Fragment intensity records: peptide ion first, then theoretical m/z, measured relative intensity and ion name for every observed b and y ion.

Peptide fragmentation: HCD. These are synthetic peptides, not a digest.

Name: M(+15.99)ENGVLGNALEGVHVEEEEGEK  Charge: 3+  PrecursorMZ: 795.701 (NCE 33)
x=147.113 y=27 = y1+ / x=276.155 y=7 = y2+ / x=277.085 y=64 = b2+ / x=333.177 y=30 = y3+ /
x=391.128 y=31 = b3+ / x=448.150 y=33 = b4+ / x=462.219 y=23 = y4+ / x=543.241 y=35 = y9++ /
x=547.218 y=21 = b5+ / x=591.262 y=13 = y5+ / x=592.775 y=3 = y10++ / x=621.286 y=17 = y11++ /
x=660.302 y=3 = b6+ / x=685.807 y=14 = y12++ / x=720.305 y=19 = y6+ / x=742.349 y=24 = y13++ /
x=777.868 y=20 = y14++ / x=834.889 y=20 = y15++ / x=849.347 y=51 = y7+ / x=863.400 y=79 = y16++ /
x=902.404 y=10 = b9+ / x=919.942 y=71 = y17++ / x=948.416 y=56 = y8+ / x=969.476 y=11 = y18++ /
x=997.987 y=15 = y19++ / x=1055.008 y=12 = y20++ / x=1085.475 y=100 = y9+ / x=1184.543 y=13 = y10+ /
x=1241.564 y=81 = y11+ / x=1370.607 y=55 = y12+ / x=1483.691 y=30 = y13+ / x=1554.728 y=9 = y14+ /
x=1668.771 y=6 = y15+ / x=1725.793 y=17 = y16+

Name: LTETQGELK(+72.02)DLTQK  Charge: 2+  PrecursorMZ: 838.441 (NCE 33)
x=147.113 y=17 = y1+ / x=215.139 y=28 = b2+ / x=275.171 y=12 = y2+ / x=344.182 y=6 = b3+ /
x=376.219 y=34 = y3+ / x=445.229 y=11 = b4+ / x=459.269 y=3 = y7++ / x=489.303 y=22 = y4+ /
x=604.330 y=40 = y5+ / x=759.352 y=4 = b7+ / x=804.446 y=38 = y6+ / x=917.530 y=38 = y7+ /
x=1046.573 y=16 = y8+ / x=1103.594 y=100 = y9+ / x=1231.653 y=15 = y10+ / x=1332.701 y=25 = y11+ /
x=1461.743 y=13 = y12+

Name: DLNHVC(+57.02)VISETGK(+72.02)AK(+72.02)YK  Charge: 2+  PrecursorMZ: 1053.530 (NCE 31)
x=147.113 y=33 = y1+ / x=310.176 y=38 = y2+ / x=343.161 y=5 = b3+ / x=480.220 y=100 = b4+ /
x=510.292 y=6 = y3+ / x=578.298 y=2 = y9++ / x=579.289 y=53 = b5+ / x=581.329 y=46 = y4+ /
x=838.467 y=17 = y6+ / x=939.475 y=11 = y15++ / x=939.515 y=5 = y7+ / x=1068.557 y=12 = y8+ /
x=1155.589 y=18 = y9+ / x=1268.673 y=77 = y10+ / x=1325.615 y=4 = b12+ / x=1527.772 y=2 = y12+

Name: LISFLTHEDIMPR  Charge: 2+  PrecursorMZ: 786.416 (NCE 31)
x=175.119 y=89 = y1+ / x=227.175 y=78 = b2+ / x=272.172 y=63 = y2+ / x=314.207 y=82 = b3+ /
x=403.212 y=19 = y3+ / x=406.737 y=3 = b7++ / x=449.216 y=52 = y7++ / x=461.276 y=24 = b4+ /
x=499.740 y=34 = y8++ / x=516.296 y=86 = y4+ / x=556.282 y=7 = y9++ / x=574.360 y=6 = b5+ /
x=629.816 y=14 = y10++ / x=631.323 y=23 = y5+ / x=673.332 y=41 = y11++ / x=675.408 y=4 = b6+ /
x=729.874 y=15 = y12++ / x=760.366 y=53 = y6+ / x=897.425 y=97 = y7+ / x=941.509 y=4 = b8+ /
x=998.472 y=100 = y8+ / x=1056.536 y=14 = b9+ / x=1111.556 y=33 = y9+ / x=1169.620 y=4 = b10+ /
x=1258.625 y=17 = y10+ / x=1300.661 y=11 = b11+ / x=1345.657 y=48 = y11+ / x=1458.741 y=1 = y12+

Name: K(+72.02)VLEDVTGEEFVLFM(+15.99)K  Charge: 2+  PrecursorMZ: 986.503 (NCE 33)
x=147.113 y=32 = y1+ / x=294.148 y=36 = y2+ / x=300.192 y=100 = b2+ / x=413.276 y=43 = b3+ /
x=441.217 y=40 = y3+ / x=542.318 y=18 = b4+ / x=554.301 y=44 = y4+ / x=653.369 y=27 = y5+ /
x=657.345 y=27 = b5+ / x=1115.544 y=29 = y9+ / x=1216.592 y=34 = y10+ / x=1315.660 y=15 = y11+ /
x=1430.687 y=18 = y12+ / x=1672.814 y=15 = y14+

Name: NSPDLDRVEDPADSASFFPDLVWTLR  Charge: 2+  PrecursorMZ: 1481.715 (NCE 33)
x=175.119 y=11 = y1+ / x=288.203 y=3 = y2+ / x=389.251 y=3 = y3+ / x=575.330 y=3 = y4+ /
x=787.482 y=37 = y6+ / x=798.374 y=2 = b7+ / x=999.562 y=5 = y8+ / x=1026.485 y=8 = b9+ /
x=1141.512 y=100 = b10+ / x=1146.631 y=2 = y9+ / x=1161.082 y=11 = y20++ / x=1275.137 y=6 = y22++ /
x=1424.629 y=16 = b13+ / x=1538.800 y=24 = y13+ / x=1653.827 y=3 = y14+ / x=1821.917 y=43 = y16+

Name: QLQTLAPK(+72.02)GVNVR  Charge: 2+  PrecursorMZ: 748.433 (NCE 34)
x=175.119 y=14 = y1+ / x=242.150 y=11 = b2+ / x=274.187 y=2 = y2+ / x=370.208 y=6 = b3+ /
x=388.230 y=2 = y3+ / x=421.248 y=9 = y7++ / x=456.767 y=3 = y8++ / x=471.256 y=3 = b4+ /
x=544.320 y=8 = y5+ / x=684.404 y=2 = y12++ / x=744.436 y=3 = y6+ / x=841.489 y=100 = y7+ /
x=912.526 y=64 = y8+ / x=1025.610 y=25 = y9+ / x=1126.658 y=32 = y10+ / x=1254.716 y=24 = y11+ /
x=1367.801 y=2 = y12+

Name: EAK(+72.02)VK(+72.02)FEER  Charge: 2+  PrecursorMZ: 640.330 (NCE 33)
x=175.119 y=19 = y1+ / x=201.087 y=2 = b2+ / x=304.162 y=21 = y2+ / x=390.698 y=3 = y5++ /
x=401.203 y=31 = b3+ / x=433.204 y=14 = y3+ / x=440.232 y=2 = y6++ / x=500.271 y=1 = b4+ /
x=540.290 y=8 = y7++ / x=580.273 y=50 = y4+ / x=780.389 y=100 = y5+ / x=879.457 y=80 = y6+ /
x=1079.573 y=15 = y7+ / x=1150.610 y=2 = y8+

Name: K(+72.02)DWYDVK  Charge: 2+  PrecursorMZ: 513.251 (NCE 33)
x=147.113 y=62 = y1+ / x=246.181 y=100 = y2+ / x=316.150 y=64 = b2+ / x=361.208 y=33 = y3+ /
x=502.230 y=46 = b3+ / x=524.271 y=29 = y4+ / x=665.293 y=4 = b4+ / x=710.351 y=57 = y5+ /
x=780.320 y=11 = b5+ / x=825.378 y=62 = y6+

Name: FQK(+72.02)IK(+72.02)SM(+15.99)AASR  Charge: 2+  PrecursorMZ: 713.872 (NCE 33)
x=175.119 y=29 = y1+ / x=262.151 y=14 = y2+ / x=276.134 y=46 = y5++ / x=276.134 y=46 = b2+ /
x=333.188 y=11 = y3+ / x=404.225 y=15 = y4+ / x=476.250 y=100 = y8++ / x=476.250 y=100 = b3+ /
x=551.261 y=12 = y5+ / x=576.308 y=17 = y9++ / x=589.334 y=6 = b4+ / x=638.293 y=65 = y6+ /
x=838.409 y=99 = y7+ / x=951.493 y=70 = y8+ / x=1151.609 y=74 = y9+

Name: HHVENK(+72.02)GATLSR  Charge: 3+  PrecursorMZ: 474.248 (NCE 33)
x=138.066 y=2 = b2++ / x=175.119 y=27 = y1+ / x=238.645 y=3 = y4++ / x=262.151 y=19 = y2+ /
x=275.125 y=49 = b2+ / x=374.194 y=17 = b3+ / x=375.235 y=23 = y3+ / x=402.732 y=3 = y7++ /
x=409.201 y=17 = b6++ / x=437.712 y=11 = b7++ / x=476.283 y=54 = y4+ / x=503.236 y=11 = b4+ /
x=547.320 y=36 = y5+ / x=604.341 y=100 = y6+ / x=617.279 y=21 = b5+ / x=804.457 y=4 = y7+ /
x=874.417 y=6 = b7+ / x=918.500 y=2 = y8+

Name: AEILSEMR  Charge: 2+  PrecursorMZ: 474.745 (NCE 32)
x=175.119 y=19 = y1+ / x=201.087 y=95 = b2+ / x=261.621 y=1 = y4++ / x=306.159 y=30 = y2+ /
x=314.171 y=28 = b3+ / x=318.163 y=2 = y5++ / x=374.705 y=1 = y6++ / x=427.255 y=1 = b4+ /
x=435.202 y=10 = y3+ / x=514.287 y=1 = b5+ / x=522.234 y=86 = y4+ / x=635.318 y=100 = y5+ /
x=748.402 y=76 = y6+ / x=774.370 y=1 = b7+ / x=877.445 y=3 = y7+

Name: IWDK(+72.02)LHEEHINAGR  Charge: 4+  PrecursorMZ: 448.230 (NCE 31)
x=175.119 y=29 = y1+ / x=209.114 y=3 = y4++ / x=232.140 y=7 = y2+ / x=265.656 y=6 = y5++ /
x=300.171 y=15 = b2+ / x=303.178 y=22 = y3+ / x=332.171 y=1 = b7+++ / x=334.185 y=20 = y6++ /
x=354.841 y=4 = y9+++ / x=375.185 y=2 = b8+++ / x=392.535 y=8 = y10+++ / x=398.707 y=8 = y7++ /
x=415.198 y=1 = b3+ / x=417.220 y=100 = y4+ / x=459.241 y=20 = y11+++ / x=463.228 y=17 = y8++ /
x=497.583 y=65 = y12+++ / x=530.305 y=52 = y5+ / x=531.757 y=62 = y9++ / x=559.609 y=56 = y13+++ /
x=562.275 y=1 = b8++ / x=588.299 y=39 = y10++ / x=615.314 y=4 = b4+ / x=630.804 y=4 = b9++ /
x=667.363 y=11 = y6+ / x=688.357 y=23 = y11++ / x=728.398 y=1 = b5+ / x=745.871 y=77 = y12++ /
x=796.406 y=23 = y7+ / x=925.449 y=12 = y8+ / x=994.499 y=1 = b7+ / x=1062.508 y=5 = y9+

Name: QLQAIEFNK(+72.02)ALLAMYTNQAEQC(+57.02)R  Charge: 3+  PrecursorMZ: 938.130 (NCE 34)
x=175.119 y=100 = y1+ / x=242.150 y=22 = b2+ / x=370.208 y=11 = b3+ / x=441.246 y=9 = b4+ /
x=554.330 y=15 = b5+ / x=572.803 y=12 = b9++ / x=822.445 y=6 = b14++ / x=944.484 y=7 = b8+ /
x=1806.946 y=9 = b15+